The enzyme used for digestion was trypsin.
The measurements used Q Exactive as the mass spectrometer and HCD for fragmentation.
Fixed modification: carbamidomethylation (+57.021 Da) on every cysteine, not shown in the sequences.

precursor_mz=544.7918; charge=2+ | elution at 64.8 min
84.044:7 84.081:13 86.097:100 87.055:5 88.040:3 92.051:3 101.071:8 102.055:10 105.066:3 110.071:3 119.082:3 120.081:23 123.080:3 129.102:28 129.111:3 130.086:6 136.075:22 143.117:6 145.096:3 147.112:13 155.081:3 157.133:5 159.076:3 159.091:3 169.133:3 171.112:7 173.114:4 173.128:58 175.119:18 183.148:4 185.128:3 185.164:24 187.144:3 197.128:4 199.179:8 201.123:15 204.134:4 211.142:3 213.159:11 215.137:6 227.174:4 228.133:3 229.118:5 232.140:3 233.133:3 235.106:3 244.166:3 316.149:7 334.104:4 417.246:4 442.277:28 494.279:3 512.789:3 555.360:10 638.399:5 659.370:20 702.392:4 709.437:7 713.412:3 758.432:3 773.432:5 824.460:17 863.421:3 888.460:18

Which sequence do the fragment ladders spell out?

The precursor appears at m/z 544.7918 with charge 2+; its neutral mass is 1087.569 Da.

y ions in order from the C-terminus, measured from water plus a proton (19.018):
y1 175.119: +156.101 = R
y2 232.140: +57.021 = G
y4 442.277: +210.137 = tentatively L/I + P, order unknown
y5 555.360: +113.083 = L/I
y6 702.392: +147.032 = M(+15.99)
y7 773.432: +71.040 = A
y8 888.460: +115.028 = D
Gap from the last y ion to MH+: 200.12 = tentatively L/I + S, or T + V, order unknown

b series, N-terminal end first, starting from the mass of a proton (1.007):
b2 201.123: +200.116 = tentatively L/I + S, or T + V, order unknown
b3 316.149: +115.026 = D

Reading, N- to C-terminus: [200.116]DAM[+15.9949]L[210.137]GR (unresolved stretches are given as masses). L stands for leucine or isoleucine, which have the same mass.

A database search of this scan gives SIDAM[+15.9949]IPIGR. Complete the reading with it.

SI weighs 200.116, for the gap of 200.116.
PI weighs 210.137, for the gap of 210.137.
The whole peptide comes to 1087.570 Da, against 1087.569 measured.

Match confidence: 99%
Fragment matches:
86.097: Imm-L/I
88.040: Imm-D
143.117: internal IG-CO
171.112: internal IG
173.128: a2
175.119: y1
183.148: internal IP-CO
201.123: b2
211.142: internal IP
229.118: internal ID
232.140: y2
316.149: b3
334.104: internal DAM[+15.9949]
442.277: y4
512.789: precursor-CH4SO++
555.360: y5
638.399: y6-CH4SO
702.392: y6
709.437: y7-CH4SO
773.432: y7
824.460: y8-CH4SO
888.460: y8